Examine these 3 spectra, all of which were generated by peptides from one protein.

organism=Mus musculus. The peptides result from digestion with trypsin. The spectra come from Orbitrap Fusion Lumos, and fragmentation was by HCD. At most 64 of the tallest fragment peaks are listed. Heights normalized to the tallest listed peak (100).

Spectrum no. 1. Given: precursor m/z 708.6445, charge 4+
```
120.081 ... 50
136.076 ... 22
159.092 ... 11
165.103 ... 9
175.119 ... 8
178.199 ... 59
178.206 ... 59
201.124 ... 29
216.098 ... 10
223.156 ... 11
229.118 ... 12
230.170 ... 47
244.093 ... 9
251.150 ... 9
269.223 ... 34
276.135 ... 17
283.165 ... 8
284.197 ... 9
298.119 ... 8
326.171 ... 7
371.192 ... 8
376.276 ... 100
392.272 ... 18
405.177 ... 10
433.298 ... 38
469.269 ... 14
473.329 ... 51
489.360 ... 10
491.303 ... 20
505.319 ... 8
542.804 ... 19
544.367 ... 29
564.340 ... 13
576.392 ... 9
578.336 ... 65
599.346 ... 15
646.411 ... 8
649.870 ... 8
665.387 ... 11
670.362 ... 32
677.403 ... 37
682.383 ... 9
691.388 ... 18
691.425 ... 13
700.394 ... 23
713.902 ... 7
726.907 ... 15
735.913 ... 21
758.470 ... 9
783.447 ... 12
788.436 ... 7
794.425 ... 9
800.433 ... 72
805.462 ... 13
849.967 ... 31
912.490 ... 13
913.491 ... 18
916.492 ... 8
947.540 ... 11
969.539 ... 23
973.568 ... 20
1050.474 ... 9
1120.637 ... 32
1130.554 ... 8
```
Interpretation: HIDDK[TMT6plex]VFLTTAEVISQQVSDK[TMT6plex] - firm
Assigned peaks: Imm-F = 120.081 | IS internal = 201.124 | SQ internal = 216.098 | a2 = 223.156 | ID internal = 229.118 | tag ion = 230.170 | b2 = 251.150 | y1 = 376.276 | b6++ = 469.269 | y2 = 491.303 | b7++ = 542.804 | y3 = 578.336 | b8++ = 599.346 | b9++ = 649.870 | y4 = 677.403 | b10-H2O++ = 691.388 | b10++ = 700.394 | b11-H2O++ = 726.907 | b11++ = 735.913 | y5-NH3 = 788.436 | b12++ = 800.433 | y5 = 805.462 | b13++ = 849.967 | y6-NH3 = 916.492

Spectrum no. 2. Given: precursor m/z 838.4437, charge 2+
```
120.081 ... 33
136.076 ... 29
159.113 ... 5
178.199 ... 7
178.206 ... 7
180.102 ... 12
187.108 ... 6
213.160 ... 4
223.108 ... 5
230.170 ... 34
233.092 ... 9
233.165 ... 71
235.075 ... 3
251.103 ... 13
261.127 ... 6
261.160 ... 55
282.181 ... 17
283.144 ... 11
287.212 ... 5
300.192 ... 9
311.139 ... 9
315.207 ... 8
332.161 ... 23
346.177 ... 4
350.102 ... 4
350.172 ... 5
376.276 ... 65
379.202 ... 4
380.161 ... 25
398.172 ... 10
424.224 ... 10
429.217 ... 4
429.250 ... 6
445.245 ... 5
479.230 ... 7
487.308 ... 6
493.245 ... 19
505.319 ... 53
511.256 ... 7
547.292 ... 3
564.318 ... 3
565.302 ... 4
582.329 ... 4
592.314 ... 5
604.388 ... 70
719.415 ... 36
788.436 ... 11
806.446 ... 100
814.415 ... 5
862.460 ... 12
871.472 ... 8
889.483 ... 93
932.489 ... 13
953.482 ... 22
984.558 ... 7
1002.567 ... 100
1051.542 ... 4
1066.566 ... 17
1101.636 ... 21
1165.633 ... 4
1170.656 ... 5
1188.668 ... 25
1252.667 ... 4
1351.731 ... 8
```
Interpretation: LFYSVLM[Oxidation]SDVEK[TMT6plex] - firm
Assigned peaks: Imm-F = 120.081 | Imm-Y = 136.076 | SV-CO internal = 159.113 | SV internal = 187.108 | VL internal = 213.160 | YS-CO internal = 223.108 | tag ion = 230.170 | YS-H2O internal = 233.092 | a2 = 233.165 | M[Oxidation]S internal = 235.075 | YS internal = 251.103 | LM[Oxidation] internal = 261.127 | b2 = 261.160 | SVL-H2O internal = 282.181 | FY-CO internal = 283.144 | SVL internal = 300.192 | FY internal = 311.139 | YSV-H2O internal = 332.161 | M[Oxidation]SD internal = 350.102 | YSV internal = 350.172 | y1 = 376.276 | FYS-H2O internal = 380.161 | FYS internal = 398.172 | b3 = 424.224 | y2-H2O = 487.308 | b4-H2O = 493.245 | y2 = 505.319 | b4 = 511.256 | b5-H2O = 592.314 | y3 = 604.388 | y4 = 719.415 | y5-H2O = 788.436 | y5 = 806.446 | y6-CH4SO = 889.483 | y6 = 953.482 | y7-CH4SO = 1002.567 | y7 = 1066.566 | y8-CH4SO = 1101.636 | y8 = 1165.633 | y9-CH4SO = 1188.668 | y9 = 1252.667 | y10-CH4SO = 1351.731

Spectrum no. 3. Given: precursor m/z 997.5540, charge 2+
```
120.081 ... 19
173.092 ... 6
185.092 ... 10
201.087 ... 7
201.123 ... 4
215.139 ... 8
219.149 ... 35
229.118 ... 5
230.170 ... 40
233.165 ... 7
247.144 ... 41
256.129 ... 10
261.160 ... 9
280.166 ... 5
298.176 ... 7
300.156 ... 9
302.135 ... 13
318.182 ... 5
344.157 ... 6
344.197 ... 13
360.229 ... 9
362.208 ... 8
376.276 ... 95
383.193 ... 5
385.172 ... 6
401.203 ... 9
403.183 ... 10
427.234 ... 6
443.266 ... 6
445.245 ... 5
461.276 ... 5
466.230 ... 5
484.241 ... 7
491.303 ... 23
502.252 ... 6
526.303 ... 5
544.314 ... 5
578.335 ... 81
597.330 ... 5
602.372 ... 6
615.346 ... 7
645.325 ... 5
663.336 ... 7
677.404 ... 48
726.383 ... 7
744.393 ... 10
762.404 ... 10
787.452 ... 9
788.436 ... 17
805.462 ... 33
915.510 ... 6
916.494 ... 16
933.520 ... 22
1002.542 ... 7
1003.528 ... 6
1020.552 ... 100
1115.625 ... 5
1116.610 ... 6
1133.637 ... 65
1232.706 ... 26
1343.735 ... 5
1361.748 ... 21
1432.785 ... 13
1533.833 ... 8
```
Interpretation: VFLTTAEVISQQVSDK[TMT6plex] - firm
Assigned peaks: Imm-F = 120.081 | TA internal = 173.092 | AE internal = 201.087 | IS internal = 201.123 | LT internal = 215.139 | a2 = 219.149 | EV internal = 229.118 | tag ion = 230.170 | FL-CO internal = 233.165 | b2 = 247.144 | FL internal = 261.160 | AEV internal = 300.156 | TAE internal = 302.135 | SQQ internal = 344.157 | FLT-H2O internal = 344.197 | b3 = 360.229 | FLT internal = 362.208 | y1 = 376.276 | TAEV internal = 401.203 | TTAE internal = 403.183 | b4-H2O = 443.266 | b4 = 461.276 | y2 = 491.303 | b5-H2O = 544.314 | y3 = 578.335 | b6-H2O = 615.346 | y4 = 677.404 | b7-H2O = 744.393 | b7 = 762.404 | y5-H2O = 787.452 | y5-NH3 = 788.436 | y5 = 805.462 | y6-H2O = 915.510 | y6-NH3 = 916.494 | y6 = 933.520 | y7-H2O = 1002.542 | y7-NH3 = 1003.528 | y7 = 1020.552 | y8-H2O = 1115.625 | y8-NH3 = 1116.610 | y8 = 1133.637 | y9 = 1232.706 | y10-H2O = 1343.735 | y10 = 1361.748 | y11 = 1432.785 | y12 = 1533.833

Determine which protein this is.
NADP-dependent malic enzyme (Me1, P06801).

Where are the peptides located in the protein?
LFYSVLMSDVEK (85-96), HIDDKVFLTTAEVISQQVSDK (472-492), VFLTTAEVISQQVSDK (477-492).

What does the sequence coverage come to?
33 of 572 residues covered (6%).